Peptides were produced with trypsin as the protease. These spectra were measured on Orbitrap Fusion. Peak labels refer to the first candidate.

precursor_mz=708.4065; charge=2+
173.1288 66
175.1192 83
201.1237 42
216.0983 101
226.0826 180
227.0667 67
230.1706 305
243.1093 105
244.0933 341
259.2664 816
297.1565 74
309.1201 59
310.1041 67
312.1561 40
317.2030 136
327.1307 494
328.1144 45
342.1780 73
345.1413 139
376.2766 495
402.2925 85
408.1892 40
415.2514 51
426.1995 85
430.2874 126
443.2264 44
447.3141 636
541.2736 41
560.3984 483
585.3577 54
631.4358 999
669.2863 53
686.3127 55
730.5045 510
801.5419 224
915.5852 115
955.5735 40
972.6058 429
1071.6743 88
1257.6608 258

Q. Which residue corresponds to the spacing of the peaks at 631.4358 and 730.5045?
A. Delta = 99.0687; match: valine (V) (residue mass 99.0684).

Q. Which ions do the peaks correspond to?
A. 376.2766 -> y1 +K[TMT6plex], 447.3141 -> y2 +A, 560.3984 -> y3 +L, 631.4358 -> y4 +A, 730.5045 -> y5 +V, 801.5419 -> y6 +A, 915.5852 -> y7 +N, 972.6058 -> y8 +G, 1071.6743 -> y9 +V, 244.0933 -> b2 +NE, 345.1413 -> b3 +T, 686.3127 -> b7, 430.2874 -> y2-NH3, 955.5735 -> y8-NH3, 226.0826 -> b2-H2O, 227.0667 -> b2-NH3, 327.1307 -> b3-H2O, 328.1144 -> b3-NH3, 426.1995 -> b4-H2O, 669.2863 -> b7-NH3, 216.0983 -> a2, 173.1288 -> internal TV-CO, 201.1237 -> internal TV, 243.1093 -> internal GNA, 342.1780 -> internal VGNA, 230.1706 -> tag ion

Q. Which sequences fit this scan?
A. NETVGNAVALAK[TMT6plex], probability 0.99

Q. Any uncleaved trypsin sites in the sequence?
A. No.

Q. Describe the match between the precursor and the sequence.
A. Expected m/z 708.4064; deviation +0.1 ppm.

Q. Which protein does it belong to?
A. 2,3-bisphosphoglycerate-independent phosphoglycerate mutase (gpmI, P39773), residues 18 to 29.